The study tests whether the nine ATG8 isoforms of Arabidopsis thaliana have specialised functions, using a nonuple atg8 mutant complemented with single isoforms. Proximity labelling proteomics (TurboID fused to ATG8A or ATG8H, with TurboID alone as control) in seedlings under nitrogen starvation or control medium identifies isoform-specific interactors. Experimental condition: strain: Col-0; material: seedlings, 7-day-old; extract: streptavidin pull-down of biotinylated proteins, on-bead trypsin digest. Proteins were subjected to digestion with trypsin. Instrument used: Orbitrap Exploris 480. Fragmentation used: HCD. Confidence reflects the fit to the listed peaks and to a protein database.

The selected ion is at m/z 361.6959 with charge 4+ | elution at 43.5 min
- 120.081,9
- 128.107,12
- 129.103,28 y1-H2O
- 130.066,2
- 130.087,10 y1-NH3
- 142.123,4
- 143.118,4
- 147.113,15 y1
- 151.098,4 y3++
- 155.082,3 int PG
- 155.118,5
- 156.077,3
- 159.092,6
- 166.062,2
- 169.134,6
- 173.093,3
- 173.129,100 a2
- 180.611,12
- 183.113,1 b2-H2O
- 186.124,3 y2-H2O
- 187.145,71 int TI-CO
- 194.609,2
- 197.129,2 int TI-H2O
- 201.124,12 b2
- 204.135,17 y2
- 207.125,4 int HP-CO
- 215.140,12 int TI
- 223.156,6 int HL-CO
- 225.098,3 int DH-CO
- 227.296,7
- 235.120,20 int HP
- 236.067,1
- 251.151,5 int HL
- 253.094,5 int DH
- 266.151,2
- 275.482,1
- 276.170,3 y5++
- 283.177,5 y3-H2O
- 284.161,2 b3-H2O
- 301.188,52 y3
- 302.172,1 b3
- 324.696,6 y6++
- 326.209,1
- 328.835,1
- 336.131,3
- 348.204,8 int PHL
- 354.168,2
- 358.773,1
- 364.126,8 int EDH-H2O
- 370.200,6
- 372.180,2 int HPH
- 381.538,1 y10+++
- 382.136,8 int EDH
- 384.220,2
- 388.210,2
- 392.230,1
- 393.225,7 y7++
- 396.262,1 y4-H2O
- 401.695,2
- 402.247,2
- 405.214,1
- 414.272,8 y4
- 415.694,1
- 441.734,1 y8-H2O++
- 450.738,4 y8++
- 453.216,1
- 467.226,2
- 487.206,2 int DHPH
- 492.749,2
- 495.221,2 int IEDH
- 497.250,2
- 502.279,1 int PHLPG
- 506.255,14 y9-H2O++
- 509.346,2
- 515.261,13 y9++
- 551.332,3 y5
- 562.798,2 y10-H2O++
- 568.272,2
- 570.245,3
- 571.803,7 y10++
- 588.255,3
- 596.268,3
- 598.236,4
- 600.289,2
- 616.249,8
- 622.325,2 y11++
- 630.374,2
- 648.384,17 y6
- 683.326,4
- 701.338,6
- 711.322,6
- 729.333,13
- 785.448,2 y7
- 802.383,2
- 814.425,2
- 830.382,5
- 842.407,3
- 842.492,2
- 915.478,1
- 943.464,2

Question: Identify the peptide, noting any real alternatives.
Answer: TVTIEDHPHLPGK
Confidence: 0.99